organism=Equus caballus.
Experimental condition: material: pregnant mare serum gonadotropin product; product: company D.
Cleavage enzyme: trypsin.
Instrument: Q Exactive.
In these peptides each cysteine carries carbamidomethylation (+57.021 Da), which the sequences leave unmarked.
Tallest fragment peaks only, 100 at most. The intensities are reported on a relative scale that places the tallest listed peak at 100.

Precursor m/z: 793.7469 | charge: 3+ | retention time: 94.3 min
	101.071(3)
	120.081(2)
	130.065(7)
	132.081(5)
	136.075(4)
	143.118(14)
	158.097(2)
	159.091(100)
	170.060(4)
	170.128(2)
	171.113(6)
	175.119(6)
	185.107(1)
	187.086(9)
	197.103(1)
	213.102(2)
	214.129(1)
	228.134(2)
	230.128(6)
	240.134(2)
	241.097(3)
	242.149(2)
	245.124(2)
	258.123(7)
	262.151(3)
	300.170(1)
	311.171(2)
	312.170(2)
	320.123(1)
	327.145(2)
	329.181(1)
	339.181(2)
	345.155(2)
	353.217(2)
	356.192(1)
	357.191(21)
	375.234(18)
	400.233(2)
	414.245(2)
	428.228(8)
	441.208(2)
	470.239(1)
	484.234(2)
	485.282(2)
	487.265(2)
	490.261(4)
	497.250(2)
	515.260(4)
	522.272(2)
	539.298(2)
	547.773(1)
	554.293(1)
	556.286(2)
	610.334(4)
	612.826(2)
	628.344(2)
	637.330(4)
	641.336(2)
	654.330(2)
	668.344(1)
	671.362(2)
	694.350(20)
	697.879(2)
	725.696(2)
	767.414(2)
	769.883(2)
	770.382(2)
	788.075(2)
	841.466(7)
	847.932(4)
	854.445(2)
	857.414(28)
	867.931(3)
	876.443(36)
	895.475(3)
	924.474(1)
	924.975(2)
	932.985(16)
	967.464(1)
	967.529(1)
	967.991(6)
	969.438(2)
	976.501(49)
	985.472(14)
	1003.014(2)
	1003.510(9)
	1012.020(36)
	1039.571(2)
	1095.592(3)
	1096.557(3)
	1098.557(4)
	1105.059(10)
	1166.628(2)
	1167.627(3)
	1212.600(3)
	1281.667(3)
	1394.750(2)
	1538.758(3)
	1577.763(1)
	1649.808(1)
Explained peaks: y1 +R at 175.12 | y2 +S at 262.15 | y3 +L at 375.23 | y4 +D at 490.26 | y5 +F at 637.33 | y6 +G at 694.35 | y7 +Y at 857.41 | y8 +Q at 985.47 | y9 +L at 1098.56 | y10 +N at 1212.60 | y13 +PTQ at 1538.76 | y13^2 at 769.88 | y14^2 +R at 847.93 | y15^2 +G at 876.44 | y16^2 +L at 932.99 | y17^2 +S at 976.50 | y18^2 +A at 1012.02 | y19^2 +W at 1105.06 | b2 +GL at 171.11 | b3 +W at 357.19 | b4 +A at 428.23 | b5 +S at 515.26 | b6 +L at 628.34 | b8 +GR at 841.47 | b10 +PT at 1039.57 | b11 +Q at 1167.63 | b12 +N at 1281.67 | b12^2 at 641.34 | b13 +L at 1394.75 | b13^2 at 697.88 | y2-NH3 at 245.12 | y8-H2O at 967.46 | y8-H2O^2 at 484.23 | y15-NH3^2 at 867.93 | y16-NH3^2 at 924.47 | y17-NH3^2 at 967.99 | y18-NH3^2 at 1003.51 | b3-H2O at 339.18 | b5-H2O at 497.25 | b6-H2O at 610.33 | a2 at 143.12 | a4 at 400.23 | a5 at 487.27 | p-NH3^3 at 788.08 | int GR at 214.13 | int NL at 228.13 | int WA-CO at 230.13 | int LQ at 242.15 | int WA at 258.12 | int LW at 300.17 | int GFD at 320.12 | int WAS-H2O at 327.15 | int ASLG at 329.18 | int WAS at 345.16 | int QNL at 356.19 | int SLGR at 414.25 | int PTQN at 441.21 | int PTQNL at 554.29 | immonium Q at 101.07 | immonium F at 120.08 | immonium Y at 136.08 | immonium W at 159.09 | y13^2 13C at 770.38 | y16-NH3^2 13C at 924.98
Likeliest peptide: GLWASLGRPTQNLQYGFDLSR - 0.99
Precursor mass error: +2.4 ppm; Matched intensity: 86%; Bond coverage: 18 of 20; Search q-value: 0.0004; Neutral mass: 2378.219 Da; Residues whose order the peaks leave open: G1-L2, P9-T10